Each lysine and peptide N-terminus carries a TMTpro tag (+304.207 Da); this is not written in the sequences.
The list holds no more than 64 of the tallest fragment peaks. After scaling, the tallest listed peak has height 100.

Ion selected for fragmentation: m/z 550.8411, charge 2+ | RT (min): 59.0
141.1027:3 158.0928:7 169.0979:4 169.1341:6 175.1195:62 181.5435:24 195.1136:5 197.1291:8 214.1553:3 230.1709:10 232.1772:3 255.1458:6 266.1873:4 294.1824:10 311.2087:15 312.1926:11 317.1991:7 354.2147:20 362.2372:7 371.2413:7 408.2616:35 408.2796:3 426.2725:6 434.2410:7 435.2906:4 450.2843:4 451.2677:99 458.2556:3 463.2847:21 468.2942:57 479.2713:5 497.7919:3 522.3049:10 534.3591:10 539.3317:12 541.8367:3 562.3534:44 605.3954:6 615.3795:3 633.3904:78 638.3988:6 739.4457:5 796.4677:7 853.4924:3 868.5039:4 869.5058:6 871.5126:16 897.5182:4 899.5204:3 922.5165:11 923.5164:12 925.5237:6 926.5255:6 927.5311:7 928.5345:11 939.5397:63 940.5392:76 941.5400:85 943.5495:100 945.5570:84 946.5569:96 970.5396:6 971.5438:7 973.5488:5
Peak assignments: 175.1195 is y1 +R, 371.2413 is y3 +PV, 468.2942 is y4 +P, 539.3317 is y5 +A, 638.3988 is y6 +V, 739.4457 is y7 +T, 362.2372 is b1 +G, 463.2847 is b2 +T, 562.3534 is b3 +V, 633.3904 is b4 +A, 158.0928 is y1-NH3, 354.2147 is y3-NH3, 450.2843 is y4-H2O, 451.2677 is y4-NH3, 522.3049 is y5-NH3, 615.3795 is b4-H2O, 435.2906 is a2, 534.3591 is a3, 605.3954 is a4, 541.8367 is precursor-H2O 2+, 294.1824 is PPV internal
Candidate sequences:
  GTVAPPVR (99%)
Molecular formula: C43[13C]7H86N12[15N]2O13
Error: +0.2 ppm
Share of listed intensity explained: 38%
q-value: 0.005
Protein: Isoaspartyl peptidase/L-asparaginase (Asrgl1, Q8C0M9)
Location: 6-13
Species: Mus musculus
Residues the ladder does not order: P6-V7

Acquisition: The sample under study is from Mus musculus. Experimental condition: strain: Ts65Dn x B6C3F1 offspring; material: cerebral cortex synaptic fraction; extract: Triton-insoluble synaptic fraction. For digestion, trypsin was used. Instrument used: Orbitrap Fusion.